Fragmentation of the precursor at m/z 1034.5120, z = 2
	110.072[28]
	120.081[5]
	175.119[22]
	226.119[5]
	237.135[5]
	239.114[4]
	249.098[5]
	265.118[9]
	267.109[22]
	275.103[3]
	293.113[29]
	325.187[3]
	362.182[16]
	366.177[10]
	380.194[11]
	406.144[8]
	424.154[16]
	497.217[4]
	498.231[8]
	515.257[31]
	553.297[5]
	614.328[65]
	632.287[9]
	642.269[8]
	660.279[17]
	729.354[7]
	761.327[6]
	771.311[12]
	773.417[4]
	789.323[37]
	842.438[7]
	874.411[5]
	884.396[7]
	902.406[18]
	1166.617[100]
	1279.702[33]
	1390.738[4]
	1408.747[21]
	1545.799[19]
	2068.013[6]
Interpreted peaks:
175.12  y1
515.26  y4
614.33  y5
729.35  y6
842.44  y7
1166.62  y10
1279.70  y11
1408.75  y12
1545.80  y13
293.11  b2
424.15  b3
660.28  b5
789.32  b6
902.41  b7
498.23  y4-NH3
1390.74  y12-H2O
275.10  b2-H2O
406.14  b3-H2O
642.27  b5-H2O
771.31  b6-H2O
884.40  b7-H2O
265.12  a2
632.29  a5
761.33  a6
874.41  a7
2068.01  precursor
226.12  int(PQ)
237.14  int(VH)
239.11  int(HE-CO)
249.10  int(HE-H2O)
267.11  int(HE)
325.19  int(PQV)
362.18  int(HEL-H2O)
366.18  int(VHE)
380.19  int(HEL)
497.22  int(MVHE)
553.30  int(PQVLD)
110.07  Imm-H
Candidates:
1) EYMVHELPQVLDVPQDR [firm]
Chemical formula: C91H142N24O29S | Calculated mass: 2067.0095 Da | Error: -0.0 ppm | Bond coverage: 11 of 16 | Stretches of unproven order: E1-Y2, P8-V10, P14-D16

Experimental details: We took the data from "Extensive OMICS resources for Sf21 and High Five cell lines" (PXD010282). The study's record names Spodoptera frugiperda and Trichoplusia ni. Protein cleavage by trypsin. Fragments with a clear isotope pattern were recalculated as singly charged ions.